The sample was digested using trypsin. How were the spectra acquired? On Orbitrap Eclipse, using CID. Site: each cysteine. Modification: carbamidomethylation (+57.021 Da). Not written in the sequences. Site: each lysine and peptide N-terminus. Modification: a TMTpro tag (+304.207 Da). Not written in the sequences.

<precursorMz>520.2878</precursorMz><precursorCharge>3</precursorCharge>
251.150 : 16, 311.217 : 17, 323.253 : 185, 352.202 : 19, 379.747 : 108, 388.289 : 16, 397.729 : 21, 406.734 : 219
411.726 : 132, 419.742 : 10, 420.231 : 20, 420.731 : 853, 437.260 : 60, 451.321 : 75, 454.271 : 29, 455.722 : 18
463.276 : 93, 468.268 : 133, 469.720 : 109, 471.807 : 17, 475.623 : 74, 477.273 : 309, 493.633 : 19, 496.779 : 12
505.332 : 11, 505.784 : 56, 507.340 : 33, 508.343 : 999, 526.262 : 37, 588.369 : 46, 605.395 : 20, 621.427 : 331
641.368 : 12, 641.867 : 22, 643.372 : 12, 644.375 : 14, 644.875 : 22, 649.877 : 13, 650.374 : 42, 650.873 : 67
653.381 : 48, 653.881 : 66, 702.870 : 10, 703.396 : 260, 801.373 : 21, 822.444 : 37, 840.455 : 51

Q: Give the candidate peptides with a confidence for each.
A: TVT[Phospho]DHLGK (confidence 85%); or T[Phospho]VTDHLGK (confidence 15%)
The fragments leave the site open.

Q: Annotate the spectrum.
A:
251.150 internal-HL
311.217 y3^2
379.747 y4^2
420.731 b5-H3PO4^2
437.260 y5^2
451.321 y1
469.720 b5^2
477.273 b6-H3PO4^2
505.332 b2
505.784 b7-H3PO4^2
508.343 y2
526.262 b6^2
588.369 b3-H3PO4
621.427 y3
703.396 b4-H3PO4
801.373 b4
840.455 b5-H3PO4

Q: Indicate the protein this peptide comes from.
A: Protein transport protein SEC16, putative (PF3D7_1119900, Q8IIG8), residues 1333 to 1340.

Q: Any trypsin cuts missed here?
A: Missed sites: 0.

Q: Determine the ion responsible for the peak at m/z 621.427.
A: m/z 621.427, ion y3, the last 3 residues (LGK), charge 1+.

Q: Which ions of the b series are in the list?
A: b2, b4, b5 and b6.